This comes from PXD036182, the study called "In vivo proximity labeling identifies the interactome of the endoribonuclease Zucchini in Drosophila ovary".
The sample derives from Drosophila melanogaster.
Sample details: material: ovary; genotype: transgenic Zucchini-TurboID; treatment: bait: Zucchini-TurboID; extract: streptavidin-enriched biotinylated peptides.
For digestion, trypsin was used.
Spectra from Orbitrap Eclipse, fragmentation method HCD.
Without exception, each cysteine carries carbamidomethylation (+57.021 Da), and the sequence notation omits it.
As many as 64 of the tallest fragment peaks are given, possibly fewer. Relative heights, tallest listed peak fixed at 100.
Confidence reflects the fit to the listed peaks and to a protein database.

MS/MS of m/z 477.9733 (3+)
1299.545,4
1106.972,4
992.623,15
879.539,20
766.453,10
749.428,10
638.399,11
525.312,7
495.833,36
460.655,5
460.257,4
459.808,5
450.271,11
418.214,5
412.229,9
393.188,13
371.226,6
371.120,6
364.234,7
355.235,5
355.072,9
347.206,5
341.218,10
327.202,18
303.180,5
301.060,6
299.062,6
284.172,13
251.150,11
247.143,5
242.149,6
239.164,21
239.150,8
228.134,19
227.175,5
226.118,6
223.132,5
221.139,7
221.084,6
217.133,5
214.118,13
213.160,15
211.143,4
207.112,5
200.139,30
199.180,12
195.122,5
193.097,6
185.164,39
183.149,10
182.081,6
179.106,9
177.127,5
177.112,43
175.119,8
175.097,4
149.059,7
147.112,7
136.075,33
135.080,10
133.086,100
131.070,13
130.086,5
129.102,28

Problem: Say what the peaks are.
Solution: 129.102: y1-18, 130.086: y1-17, 147.112: y1, 185.164: a2, 213.160: b2, 284.172: y2, 327.202: b3, 341.218: internal NIL, 355.235: internal LLQ, 412.229: y3, 525.312: y4, 638.399: y5, 749.428: y6-17, 766.453: y6, 879.539: y7, 992.623: y8

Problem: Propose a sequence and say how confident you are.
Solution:
1) IVNILLQLIQHK (99%)

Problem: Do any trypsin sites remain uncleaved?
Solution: No missed cleavages.

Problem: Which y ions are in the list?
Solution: y1, y2, y3, y4, y5, y6, y7 and y8.

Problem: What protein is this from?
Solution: 89B helicase (Hel89B, Q71V44), residues 433 to 444; the same sequence is also encoded elsewhere (other genes: 1).

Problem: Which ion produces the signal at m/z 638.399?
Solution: The ion at m/z 638.399 is y5, corresponding to the last 5 residues (LIQHK), charge 1+.